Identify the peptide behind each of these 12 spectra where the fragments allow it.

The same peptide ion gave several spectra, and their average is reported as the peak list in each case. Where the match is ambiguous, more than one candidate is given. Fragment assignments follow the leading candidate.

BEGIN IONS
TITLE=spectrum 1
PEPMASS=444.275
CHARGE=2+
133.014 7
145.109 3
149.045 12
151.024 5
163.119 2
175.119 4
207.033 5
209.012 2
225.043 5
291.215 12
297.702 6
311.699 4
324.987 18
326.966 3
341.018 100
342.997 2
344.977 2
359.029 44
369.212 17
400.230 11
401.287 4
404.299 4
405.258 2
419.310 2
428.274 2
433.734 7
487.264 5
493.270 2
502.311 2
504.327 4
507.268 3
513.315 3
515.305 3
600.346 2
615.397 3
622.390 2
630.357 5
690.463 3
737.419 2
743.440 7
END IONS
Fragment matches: 175.119 = y1, 401.287 = y3, 630.357 = y6, 487.264 = b4, 600.346 = b5, 145.109 = whole tag
Peptide candidates:
* [iTRAQ4plex]-LGGDLLR, 90%

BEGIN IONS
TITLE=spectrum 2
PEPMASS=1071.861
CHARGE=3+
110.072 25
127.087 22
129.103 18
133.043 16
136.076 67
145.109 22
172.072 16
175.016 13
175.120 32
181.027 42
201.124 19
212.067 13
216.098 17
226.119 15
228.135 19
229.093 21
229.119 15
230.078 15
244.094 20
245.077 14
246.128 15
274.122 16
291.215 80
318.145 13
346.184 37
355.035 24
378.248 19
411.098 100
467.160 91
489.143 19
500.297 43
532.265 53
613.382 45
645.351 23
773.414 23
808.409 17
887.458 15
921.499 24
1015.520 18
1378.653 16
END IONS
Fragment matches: 175.120 = y1, 346.184 = y3, 532.265 = y4, 645.351 = y5, 808.409 = y6, 921.499 = y7, 1378.653 = y11, 500.297 = b3, 613.382 = b4, 773.414 = b5, 887.458 = b7, 1015.520 = b8, 133.043 = imm(C(cam)), 136.076 = imm(Y), 145.109 = whole tag
Peptide candidates:
* [iTRAQ4plex]-INQLC[Carbamidomethyl]GGQSFTVC[Carbamidomethyl]LLNNNDLYIWGNR, 90%

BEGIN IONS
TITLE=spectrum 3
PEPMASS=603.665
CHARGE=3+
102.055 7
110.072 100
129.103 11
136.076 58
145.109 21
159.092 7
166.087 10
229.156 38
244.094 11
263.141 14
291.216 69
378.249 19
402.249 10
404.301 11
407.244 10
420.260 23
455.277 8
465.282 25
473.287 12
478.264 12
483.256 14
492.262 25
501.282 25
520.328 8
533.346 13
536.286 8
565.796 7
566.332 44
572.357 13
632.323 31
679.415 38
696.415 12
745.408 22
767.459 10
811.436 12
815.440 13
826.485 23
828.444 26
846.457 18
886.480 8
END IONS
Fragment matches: 291.216 = y1, 378.249 = y2, 465.282 = y3, 566.332 = y4, 679.415 = y5, 826.485 = y6, 501.282 = b3, 632.323 = b4, 745.408 = b5, 846.457 = b6, 492.262 = b7++, 565.796 = b8++, 828.444 = b6-H2O, 473.287 = a3, 244.094 = internal NE, 102.055 = imm(E), 110.072 = imm(H), 145.109 = whole tag
Peptide candidates:
* [iTRAQ4plex]-LNEMLTHFLTSSK[iTRAQ4plex], 99%

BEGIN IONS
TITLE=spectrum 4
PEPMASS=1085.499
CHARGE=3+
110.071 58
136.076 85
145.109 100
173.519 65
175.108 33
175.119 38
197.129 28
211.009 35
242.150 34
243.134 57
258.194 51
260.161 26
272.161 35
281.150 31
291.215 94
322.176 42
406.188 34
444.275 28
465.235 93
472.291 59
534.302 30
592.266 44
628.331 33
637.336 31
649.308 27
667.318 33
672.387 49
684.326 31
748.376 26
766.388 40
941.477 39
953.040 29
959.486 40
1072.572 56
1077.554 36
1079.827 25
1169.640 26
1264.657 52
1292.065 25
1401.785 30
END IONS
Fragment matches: 175.119 = y1, 406.188 = y3, 592.266 = y4, 684.326 = y11++, 1292.065 = y22++, 258.194 = b1, 444.275 = b2, 672.387 = b4, 1079.827 = precursor-NH3+++, 110.071 = imm(H), 145.109 = whole tag
Peptide candidates:
* [iTRAQ4plex]-LWLDNTENDLNQGDDHGFSPLHWAC[Carbamidomethyl]R, 90%

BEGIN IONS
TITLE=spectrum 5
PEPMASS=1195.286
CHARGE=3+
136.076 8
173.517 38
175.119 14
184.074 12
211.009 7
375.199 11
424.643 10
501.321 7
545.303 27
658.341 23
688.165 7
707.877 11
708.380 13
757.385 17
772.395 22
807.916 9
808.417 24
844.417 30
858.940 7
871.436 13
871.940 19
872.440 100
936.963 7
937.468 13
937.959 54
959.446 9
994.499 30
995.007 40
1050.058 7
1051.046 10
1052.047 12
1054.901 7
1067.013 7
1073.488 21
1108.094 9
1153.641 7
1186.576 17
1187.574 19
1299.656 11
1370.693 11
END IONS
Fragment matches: 175.119 = y1, 375.199 = y3, 545.303 = y5, 757.385 = y7, 844.417 = y8, 959.446 = y9, 1073.488 = y10, 1186.576 = y11, 1299.656 = y12, 1370.693 = y13, 658.341 = b9++, 707.877 = b10++, 772.395 = b11++, 807.916 = b12++, 872.440 = b13++, 937.959 = b14++, 994.499 = b15++, 1051.046 = b16++, 136.076 = imm(Y), 708.380 = b10++ M+1, 995.007 = b15++ M+1, 1187.574 = y11 M+1
Peptide candidates:
* [iTRAQ4plex]-IGEK[iTRAQ4plex]YDSAYVEAEMLLLALLNDSPDGLAER, 99%

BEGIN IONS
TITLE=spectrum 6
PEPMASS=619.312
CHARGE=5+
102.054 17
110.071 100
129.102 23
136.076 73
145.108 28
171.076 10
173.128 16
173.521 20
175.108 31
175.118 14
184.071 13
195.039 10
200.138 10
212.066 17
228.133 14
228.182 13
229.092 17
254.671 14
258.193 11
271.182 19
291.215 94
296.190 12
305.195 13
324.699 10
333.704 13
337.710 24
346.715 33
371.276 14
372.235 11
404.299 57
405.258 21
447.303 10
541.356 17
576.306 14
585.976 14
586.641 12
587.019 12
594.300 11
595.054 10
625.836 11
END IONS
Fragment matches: 291.215 = y1, 404.299 = y2, 541.356 = y3, 271.182 = y3++, 258.193 = b1, 371.276 = b2, 254.671 = b3++, 305.195 = b4++, 405.258 = b6++, 296.190 = b4-H2O++, 346.715 = b5-H2O++, 200.138 = internal VQ-CO, 228.133 = internal VQ, 102.054 = imm(E), 110.071 = imm(H), 136.076 = imm(Y), 145.108 = whole tag
Peptide candidates:
* [iTRAQ4plex]-ILHTTVQTDYSSNRSNC[Carbamidomethyl]ETEAHLK[iTRAQ4plex], 90%

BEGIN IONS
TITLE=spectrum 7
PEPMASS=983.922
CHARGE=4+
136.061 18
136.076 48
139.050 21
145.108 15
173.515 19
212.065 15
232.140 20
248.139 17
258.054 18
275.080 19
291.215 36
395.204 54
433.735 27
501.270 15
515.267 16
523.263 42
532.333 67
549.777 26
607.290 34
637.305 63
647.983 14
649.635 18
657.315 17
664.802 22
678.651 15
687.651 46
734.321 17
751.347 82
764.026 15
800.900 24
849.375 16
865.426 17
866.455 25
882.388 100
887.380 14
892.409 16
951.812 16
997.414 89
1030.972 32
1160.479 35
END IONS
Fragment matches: 232.140 = y2, 395.204 = y3, 523.263 = y4, 637.305 = y5, 751.347 = y6, 882.388 = y7, 997.414 = y8, 1160.479 = y9, 532.333 = b2, 866.455 = b5, 433.735 = b5++, 515.267 = b6++, 887.380 = b18+++, 734.321 = y6-NH3, 549.777 = b7-H3PO4++, 607.290 = b8-H3PO4++, 664.802 = b9-H3PO4++, 800.900 = b10-H3PO4++, 865.426 = b11-H3PO4++, 1030.972 = b14-H3PO4++, 275.080 = internal C[Carbamidomethyl]N, 136.076 = imm(Y), 145.108 = whole tag
Peptide candidates:
* [iTRAQ4plex]-K[iTRAQ4plex]DYGNYS[Phospho]DDK[iTRAQ4plex]EGC[Carbamidomethyl]NINC[Carbamidomethyl]NIYDMNNQYGR, 99%

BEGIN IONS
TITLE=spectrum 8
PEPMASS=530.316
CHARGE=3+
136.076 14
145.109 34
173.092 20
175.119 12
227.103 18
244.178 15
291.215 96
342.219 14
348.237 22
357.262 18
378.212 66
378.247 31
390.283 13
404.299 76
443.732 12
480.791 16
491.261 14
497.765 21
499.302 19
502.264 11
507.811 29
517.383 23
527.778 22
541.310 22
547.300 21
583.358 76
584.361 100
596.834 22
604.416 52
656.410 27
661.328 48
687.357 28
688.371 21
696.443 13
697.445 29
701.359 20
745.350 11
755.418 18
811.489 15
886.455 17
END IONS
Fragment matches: 291.215 = y1, 404.299 = y2, 517.383 = y3, 604.416 = y4, 755.418 = b5, 378.212 = b5++, 886.455 = b6, 443.732 = b6++, 527.778 = b8-H2O++, 145.109 = whole tag
Peptide candidates:
* [iTRAQ4plex]-IREPDMVSILK[iTRAQ4plex], 99%

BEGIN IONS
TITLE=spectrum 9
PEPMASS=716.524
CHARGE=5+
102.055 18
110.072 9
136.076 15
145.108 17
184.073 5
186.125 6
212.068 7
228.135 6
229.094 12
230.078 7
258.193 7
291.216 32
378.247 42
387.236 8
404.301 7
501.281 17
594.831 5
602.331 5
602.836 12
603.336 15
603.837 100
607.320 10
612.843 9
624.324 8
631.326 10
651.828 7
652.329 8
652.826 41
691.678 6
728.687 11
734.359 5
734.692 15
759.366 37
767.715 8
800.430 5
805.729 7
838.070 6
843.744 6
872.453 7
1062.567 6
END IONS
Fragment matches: 291.216 = y1, 378.247 = y2, 607.320 = y4, 258.193 = b1, 387.236 = b2, 501.281 = b3, 759.366 = b5, 872.453 = b6, 102.055 = imm(E), 136.076 = imm(Y), 145.108 = whole tag
Peptide candidates:
* [iTRAQ4plex]-IENEELNNVES[Phospho]DK[iTRAQ4plex]YK[iTRAQ4plex]S[Phospho]ENEDNDSK[iTRAQ4plex], 65%
* [iTRAQ4plex]-IENEELNNVESDK[iTRAQ4plex]Y[Phospho]K[iTRAQ4plex]S[Phospho]ENEDNDSK[iTRAQ4plex], 15%
* [iTRAQ4plex]-IENEELNNVES[Phospho]DK[iTRAQ4plex]Y[Phospho]K[iTRAQ4plex]SENEDNDSK[iTRAQ4plex], 10%

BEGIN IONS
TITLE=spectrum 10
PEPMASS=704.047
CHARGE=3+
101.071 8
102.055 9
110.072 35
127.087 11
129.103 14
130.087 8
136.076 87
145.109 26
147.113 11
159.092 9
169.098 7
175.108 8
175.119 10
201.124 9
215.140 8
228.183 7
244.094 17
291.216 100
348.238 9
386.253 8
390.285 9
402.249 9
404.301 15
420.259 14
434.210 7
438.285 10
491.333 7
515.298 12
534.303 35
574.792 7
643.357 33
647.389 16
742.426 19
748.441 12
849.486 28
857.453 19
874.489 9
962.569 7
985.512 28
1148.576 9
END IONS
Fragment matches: 291.216 = y1, 420.259 = y2, 534.303 = y3, 647.389 = y4, 748.441 = y5, 849.486 = y6, 962.569 = y7, 386.253 = b2, 515.298 = b3, 643.357 = b4, 742.426 = b5, 857.453 = b6, 985.512 = b7, 1148.576 = b8, 402.249 = y2-H2O, 215.140 = internal IT, 244.094 = internal DQ, 101.071 = imm(Q), 102.055 = imm(E), 136.076 = imm(Y), 145.109 = whole tag
Peptide candidates:
* [iTRAQ4plex]-LQEQVDQYITTINEK[iTRAQ4plex], 99%
Source protein: Protein PFC0760c (PFC0760c, O77384)

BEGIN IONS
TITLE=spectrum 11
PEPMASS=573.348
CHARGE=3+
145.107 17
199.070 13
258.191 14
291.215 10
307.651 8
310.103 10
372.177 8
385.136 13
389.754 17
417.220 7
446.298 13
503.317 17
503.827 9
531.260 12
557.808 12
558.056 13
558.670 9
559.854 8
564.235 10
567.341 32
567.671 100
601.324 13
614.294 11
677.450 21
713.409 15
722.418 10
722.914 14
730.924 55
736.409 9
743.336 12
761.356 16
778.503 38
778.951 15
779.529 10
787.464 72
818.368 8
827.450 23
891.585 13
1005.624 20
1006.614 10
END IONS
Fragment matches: 291.215 = y1, 677.450 = y3, 778.503 = y4, 389.754 = y4++, 891.585 = y5, 446.298 = y5++, 1005.624 = y6, 503.317 = y6++, 559.854 = y7++, 730.924 = y10++, 258.191 = b1, 713.409 = b5, 827.450 = b6, 722.418 = y10-NH3++, 567.341 = precursor-H2O+++, 567.671 = precursor-NH3+++, 145.107 = whole tag, 503.827 = y6++ M+1, 722.914 = y10-NH3++ M+1, 1006.614 = y6 M+1
Peptide candidates:
* [iTRAQ4plex]-INNNINITNK[iTRAQ4plex]K[iTRAQ4plex], 99%

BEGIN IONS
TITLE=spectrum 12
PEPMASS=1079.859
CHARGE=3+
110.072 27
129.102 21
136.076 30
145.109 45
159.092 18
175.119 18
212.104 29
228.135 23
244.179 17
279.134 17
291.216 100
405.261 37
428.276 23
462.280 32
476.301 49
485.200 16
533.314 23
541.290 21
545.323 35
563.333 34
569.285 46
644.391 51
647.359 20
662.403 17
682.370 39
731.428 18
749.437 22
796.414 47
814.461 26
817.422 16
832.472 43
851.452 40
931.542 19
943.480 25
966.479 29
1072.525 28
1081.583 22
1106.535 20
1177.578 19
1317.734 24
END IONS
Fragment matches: 291.216 = y1, 405.261 = y2, 462.280 = y3, 533.314 = y4, 647.359 = y5, 851.452 = y7, 569.285 = b4, 682.370 = b5, 796.414 = b6, 943.480 = b7, 1072.525 = b8, 541.290 = a4, 228.135 = internal VAG, 136.076 = imm(Y), 145.109 = whole tag
Peptide candidates:
* [iTRAQ4plex]-GYGFINFENQQSAINAVAGM[Oxidation]NGFNAGNK[iTRAQ4plex], 90%

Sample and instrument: Species: Plasmodium falciparum. The fragmentation method was HCD.